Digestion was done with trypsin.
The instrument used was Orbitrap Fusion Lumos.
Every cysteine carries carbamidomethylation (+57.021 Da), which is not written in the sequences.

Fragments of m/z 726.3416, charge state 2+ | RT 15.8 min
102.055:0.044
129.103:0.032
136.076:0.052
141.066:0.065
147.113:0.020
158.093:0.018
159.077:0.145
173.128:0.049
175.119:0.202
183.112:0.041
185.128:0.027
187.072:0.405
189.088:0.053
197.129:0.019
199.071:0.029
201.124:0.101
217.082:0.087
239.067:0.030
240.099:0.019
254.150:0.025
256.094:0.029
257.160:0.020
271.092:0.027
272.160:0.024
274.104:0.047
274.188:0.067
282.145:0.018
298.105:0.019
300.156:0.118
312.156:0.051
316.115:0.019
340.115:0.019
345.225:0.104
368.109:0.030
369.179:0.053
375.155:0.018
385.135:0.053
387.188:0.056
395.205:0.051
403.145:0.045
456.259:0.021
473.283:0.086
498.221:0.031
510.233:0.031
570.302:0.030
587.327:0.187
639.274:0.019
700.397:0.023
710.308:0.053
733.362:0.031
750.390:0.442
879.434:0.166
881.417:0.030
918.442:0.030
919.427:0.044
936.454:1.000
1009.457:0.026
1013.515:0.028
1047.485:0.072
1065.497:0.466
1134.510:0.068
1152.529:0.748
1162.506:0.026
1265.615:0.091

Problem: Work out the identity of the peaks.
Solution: y1 = 175.119; y2 = 274.188; y3 = 345.225; y4 = 473.283; y5 = 587.327; y6 = 750.390; y7 = 879.434; y8 = 936.454; y9 = 1065.497; y10 = 1152.529; y11 = 1265.615; b2 = 187.072; b3 = 300.156; b4 = 387.188; y1-NH3 = 158.093; y2-NH3 = 257.160; y4-NH3 = 456.259; y5-NH3 = 570.302; y6-NH3 = 733.362; y8-H2O = 918.442; y8-NH3 = 919.427; y9-H2O = 1047.485; y10-H2O = 1134.510; b3-H2O = 282.145; b4-H2O = 369.179; b5-H2O = 498.221; a2 = 159.077; a3 = 272.160; internal-LS-CO = 173.128; internal-LS-H2O = 183.112; internal-SE-CO = 189.088; internal-SE-H2O = 199.071; internal-LS = 201.124; internal-SE = 217.082; internal-SEG-H2O = 256.094; internal-SEG = 274.104; internal-EGE-H2O = 298.105; internal-EGE = 316.115; internal-SEGE = 403.145; imm E = 102.055; imm Y = 136.076

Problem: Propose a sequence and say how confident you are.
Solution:
  GELSEGEYNQAVR (99%)

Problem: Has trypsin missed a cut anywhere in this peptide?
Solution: Missed cleavages: none.

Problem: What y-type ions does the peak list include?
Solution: y1, y2, y3, y4, y5, y6, y7, y8, y9, y10 and y11.

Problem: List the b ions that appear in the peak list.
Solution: b2, b3 and b4.